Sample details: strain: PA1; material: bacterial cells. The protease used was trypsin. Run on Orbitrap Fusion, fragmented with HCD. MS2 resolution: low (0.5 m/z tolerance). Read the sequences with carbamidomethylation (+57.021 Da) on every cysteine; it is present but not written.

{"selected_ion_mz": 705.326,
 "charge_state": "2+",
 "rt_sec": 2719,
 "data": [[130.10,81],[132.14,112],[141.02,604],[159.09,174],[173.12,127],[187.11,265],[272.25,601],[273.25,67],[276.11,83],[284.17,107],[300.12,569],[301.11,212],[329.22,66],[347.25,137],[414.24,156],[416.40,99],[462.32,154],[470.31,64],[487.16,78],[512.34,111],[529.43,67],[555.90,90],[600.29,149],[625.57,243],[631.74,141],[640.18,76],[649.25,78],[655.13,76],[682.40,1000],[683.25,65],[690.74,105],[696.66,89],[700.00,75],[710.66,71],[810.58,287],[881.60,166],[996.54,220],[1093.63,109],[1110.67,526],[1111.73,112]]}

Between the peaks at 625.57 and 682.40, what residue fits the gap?
The gap amounts to 56.83; the matching residue is glycine (G) at residue mass 57.02.

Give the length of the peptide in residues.
12 amino acid residues.

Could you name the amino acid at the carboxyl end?
Arginine (R)

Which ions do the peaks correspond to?
  682.40 y6
  272.25 a2
  300.12 b2
  1110.67 y10
  810.58 y7
  625.57 y5
  996.54 y9
  159.09 imm(W)
  881.60 y8
  414.24 b3
  462.32 y4
  600.29 b5
  347.25 y3
  1111.73 y10 13C
  512.34 b4-17
  1093.63 y10-17
  555.90 y10(2+)
  696.66 p-18(2+)
  276.11 y2
  649.25 y11(2+)
  710.66 b6-18
  529.43 b4
  329.22 y3-18
  683.25 y6 13C

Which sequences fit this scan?
LWNDAQGYDATR, confident

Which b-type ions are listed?
b2, b3, b4 and b5.

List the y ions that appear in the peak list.
y2, y3, y4, y5, y6, y7, y8, y9, y10 and y11.

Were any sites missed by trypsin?
No missed cleavages.